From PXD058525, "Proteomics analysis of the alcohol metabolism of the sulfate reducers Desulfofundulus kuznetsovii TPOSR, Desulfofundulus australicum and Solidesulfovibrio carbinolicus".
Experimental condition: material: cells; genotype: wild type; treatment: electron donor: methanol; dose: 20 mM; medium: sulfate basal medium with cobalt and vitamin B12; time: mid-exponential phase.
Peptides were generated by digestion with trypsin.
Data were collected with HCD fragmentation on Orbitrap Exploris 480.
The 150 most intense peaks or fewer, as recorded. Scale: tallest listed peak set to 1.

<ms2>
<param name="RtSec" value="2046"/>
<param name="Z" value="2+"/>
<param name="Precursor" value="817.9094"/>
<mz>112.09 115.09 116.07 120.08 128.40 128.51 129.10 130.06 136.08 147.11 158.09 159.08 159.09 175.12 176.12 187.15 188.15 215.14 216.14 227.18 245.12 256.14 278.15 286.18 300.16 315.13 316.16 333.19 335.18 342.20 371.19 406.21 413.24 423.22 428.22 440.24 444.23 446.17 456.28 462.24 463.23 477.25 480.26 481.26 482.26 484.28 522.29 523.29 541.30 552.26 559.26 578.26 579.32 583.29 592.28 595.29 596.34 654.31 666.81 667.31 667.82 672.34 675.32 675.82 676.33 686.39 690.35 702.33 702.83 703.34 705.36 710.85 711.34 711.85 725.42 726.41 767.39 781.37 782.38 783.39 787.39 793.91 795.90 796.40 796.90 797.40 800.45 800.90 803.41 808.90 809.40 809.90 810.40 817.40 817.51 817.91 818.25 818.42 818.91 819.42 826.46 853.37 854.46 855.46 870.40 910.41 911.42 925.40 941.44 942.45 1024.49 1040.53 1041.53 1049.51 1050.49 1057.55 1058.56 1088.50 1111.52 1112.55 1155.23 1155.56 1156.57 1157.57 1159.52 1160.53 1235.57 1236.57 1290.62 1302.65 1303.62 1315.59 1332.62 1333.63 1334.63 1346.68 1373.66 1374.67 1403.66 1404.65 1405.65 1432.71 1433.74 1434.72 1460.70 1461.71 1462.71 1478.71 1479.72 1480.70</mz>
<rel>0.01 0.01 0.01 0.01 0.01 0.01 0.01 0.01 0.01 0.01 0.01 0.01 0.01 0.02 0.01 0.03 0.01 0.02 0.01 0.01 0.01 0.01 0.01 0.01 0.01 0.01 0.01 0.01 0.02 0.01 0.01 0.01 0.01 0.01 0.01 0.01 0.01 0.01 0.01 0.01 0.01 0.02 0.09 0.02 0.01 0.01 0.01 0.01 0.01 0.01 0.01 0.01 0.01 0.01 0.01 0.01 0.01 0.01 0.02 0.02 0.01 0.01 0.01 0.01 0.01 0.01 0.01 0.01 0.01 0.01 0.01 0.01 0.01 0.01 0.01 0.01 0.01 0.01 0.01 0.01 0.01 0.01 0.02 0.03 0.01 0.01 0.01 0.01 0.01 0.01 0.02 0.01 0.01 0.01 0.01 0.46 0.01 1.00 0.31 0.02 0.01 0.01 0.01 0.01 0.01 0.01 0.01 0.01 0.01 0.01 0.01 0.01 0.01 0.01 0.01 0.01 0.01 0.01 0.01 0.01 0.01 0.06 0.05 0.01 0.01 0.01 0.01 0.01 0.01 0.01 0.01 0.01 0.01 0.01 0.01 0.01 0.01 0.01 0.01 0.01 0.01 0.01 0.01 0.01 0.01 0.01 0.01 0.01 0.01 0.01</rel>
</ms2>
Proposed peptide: TIAPWREWDFASR 0.99
PTMs: none; Formula: C76H107N21O20; Precursor error: +2.5 ppm; Share of listed intensity explained: 38%; Backbone bonds with an ion: 10 of 12; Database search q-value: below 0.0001; Neutral mass: 1633.804 Da; Residues whose order the peaks leave open: P4-R6
Explained peaks:
m/z 175.12: y1
m/z 333.19: y3
m/z 480.26: y4
m/z 595.29: y5
m/z 781.37: y6
m/z 910.41: y7
m/z 675.32: y10²⁺
m/z 710.85: y11²⁺
m/z 767.39: y12²⁺
m/z 215.14: b2
m/z 286.18: b3
m/z 725.42: b6
m/z 854.46: b7
m/z 1040.53: b8
m/z 1155.56: b9
m/z 1302.65: b10
m/z 1373.66: b11
m/z 1460.70: b12
m/z 158.09: y1-NH3
m/z 245.12: y2-NH3
m/z 316.16: y3-NH3
m/z 462.24: y4-H2O
m/z 463.23: y4-NH3
m/z 578.26: y5-NH3
m/z 1235.57: y9-NH3
m/z 1332.62: y10-NH3
m/z 666.81: y10-NH3²⁺
m/z 1403.66: y11-NH3
m/z 702.33: y11-NH3²⁺
m/z 187.15: a2
m/z 826.46: a7
m/z 1432.71: a12
m/z 808.90: precursor-H2O²⁺
m/z 809.40: precursor-NH3²⁺
m/z 817.91: precursor²⁺
m/z 159.08: internal AS
m/z 870.40: internal PWREWD
m/z 112.09: imm R-NH3
m/z 120.08: imm F
m/z 159.09: imm W
m/z 176.12: y1 13C
m/z 188.15: a2 13C
m/z 216.14: b2 13C
m/z 481.26: y4 13C
m/z 482.26: y4 13C2
m/z 667.31: y10-NH3²⁺ 13C
m/z 667.82: y10-NH3²⁺ 13C2
m/z 675.82: y10²⁺ 13C
m/z 676.33: y10²⁺ 13C2
m/z 702.83: y11-NH3²⁺ 13C
m/z 703.34: y11-NH3²⁺ 13C2
m/z 782.38: y6 13C
m/z 783.39: y6 13C2
m/z 809.90: precursor-NH3²⁺ 13C
m/z 855.46: b7 13C
m/z 911.42: y7 13C
m/z 1041.53: b8 13C
m/z 1156.57: b9 13C
m/z 1157.57: b9 13C2
m/z 1236.57: y9-NH3 13C
m/z 1333.63: y10-NH3 13C
m/z 1334.63: y10-NH3 13C2
m/z 1374.67: b11 13C
m/z 1461.71: b12 13C
m/z 1462.71: b12 13C2